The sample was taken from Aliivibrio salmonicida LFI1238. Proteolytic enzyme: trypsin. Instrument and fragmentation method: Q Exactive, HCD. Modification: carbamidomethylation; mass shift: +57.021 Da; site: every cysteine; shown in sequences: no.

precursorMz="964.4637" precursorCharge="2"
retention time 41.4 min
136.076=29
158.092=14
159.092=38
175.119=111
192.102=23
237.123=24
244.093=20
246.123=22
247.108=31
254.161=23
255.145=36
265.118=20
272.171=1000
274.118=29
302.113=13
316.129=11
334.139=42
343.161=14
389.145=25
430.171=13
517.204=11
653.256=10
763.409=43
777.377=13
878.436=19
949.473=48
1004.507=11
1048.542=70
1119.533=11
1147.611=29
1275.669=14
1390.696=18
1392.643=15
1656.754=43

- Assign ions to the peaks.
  {"272.171": "y(2)", "175.119": "y(1)", "1048.542": "y(9)", "949.473": "y(8)", "1656.754": "b(14)", "763.409": "y(6)", "334.139": "b(3)-H2O", "159.092": "imm W", "255.145": "y(2)-NH3", "247.108": "b(2)-H2O", "274.118": "int. SW", "1147.611": "y(10)", "136.076": "imm Y", "389.145": "int. SWD", "237.123": "a(2)", "254.161": "y(2)-H2O", "246.123": "int. SW-CO", "244.093": "int. DQ", "265.118": "b(2)", "878.436": "y(7)", "1390.696": "y(12)", "343.161": "int. DQV", "1275.669": "y(11)", "158.092": "y(1)-NH3", "430.171": "int. WDQ", "302.113": "int. WD", "517.204": "int. SWDQ", "653.256": "b(5)"}

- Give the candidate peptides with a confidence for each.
  1. YTSWDQVVADFKTDPR | confident, 99%

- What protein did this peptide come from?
  Exported protein (VSAL_I2192, B6EIK7), residues 139 to 154.

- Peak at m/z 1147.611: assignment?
  The ion y(10) gives the peak at m/z 1147.611; it corresponds to the last 10 residues (VVADFKTDPR), charge 1+.